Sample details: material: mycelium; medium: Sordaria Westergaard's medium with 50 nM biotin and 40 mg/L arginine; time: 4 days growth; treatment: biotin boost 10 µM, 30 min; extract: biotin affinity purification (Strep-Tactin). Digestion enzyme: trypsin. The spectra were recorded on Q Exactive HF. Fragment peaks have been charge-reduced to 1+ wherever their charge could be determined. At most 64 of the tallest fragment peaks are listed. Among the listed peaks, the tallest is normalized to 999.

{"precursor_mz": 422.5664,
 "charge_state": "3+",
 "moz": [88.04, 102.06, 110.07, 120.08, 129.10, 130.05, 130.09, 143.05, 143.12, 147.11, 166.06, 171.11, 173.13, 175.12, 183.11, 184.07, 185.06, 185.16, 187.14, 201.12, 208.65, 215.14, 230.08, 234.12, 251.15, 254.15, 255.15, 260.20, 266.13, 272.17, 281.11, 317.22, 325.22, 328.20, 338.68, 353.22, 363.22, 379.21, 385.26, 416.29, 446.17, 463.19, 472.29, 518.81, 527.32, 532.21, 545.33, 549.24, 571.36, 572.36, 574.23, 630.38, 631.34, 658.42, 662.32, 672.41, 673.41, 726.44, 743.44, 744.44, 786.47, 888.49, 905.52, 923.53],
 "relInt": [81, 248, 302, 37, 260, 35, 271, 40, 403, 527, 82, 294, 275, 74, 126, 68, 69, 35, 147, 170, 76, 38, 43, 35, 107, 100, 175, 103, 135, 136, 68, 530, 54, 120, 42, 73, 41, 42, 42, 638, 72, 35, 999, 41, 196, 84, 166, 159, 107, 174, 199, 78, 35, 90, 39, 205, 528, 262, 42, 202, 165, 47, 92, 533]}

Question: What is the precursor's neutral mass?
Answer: (m/z − 1.00728) × 3 = 1264.677 Da.

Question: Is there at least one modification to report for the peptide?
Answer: No, none.

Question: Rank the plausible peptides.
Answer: NDIHQLEVGIK (99%)

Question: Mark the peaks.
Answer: y4 = 416.29; y8 = 923.53; y3 = 317.22; y1 = 147.11; imm(H) = 110.07; y1-NH3 = 130.09; y1-H2O = 129.10; imm(E) = 102.06; y5-H2O = 527.32; y5 = 545.33; y7 = 786.47; y2 = 260.20; y8-H2O = 905.52; y6 = 658.42; imm(D) = 88.04; y4^2 = 208.65; b2 = 230.08; internal IHQ = 379.21; y9^2 = 518.81; b4-NH3 = 463.19

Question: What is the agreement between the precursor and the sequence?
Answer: The m/z calculates to 422.5665, so the error is -0.1 ppm.

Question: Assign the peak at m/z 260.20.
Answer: The annotation at m/z 260.20 is y2, which stands for the last 2 residues (IK), charge 1+.

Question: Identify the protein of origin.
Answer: Pyruvate carboxylase (SMACR_05967, A0A8S8ZUM7), residues 654 to 664.

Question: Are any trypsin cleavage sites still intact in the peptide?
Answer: No missed sites.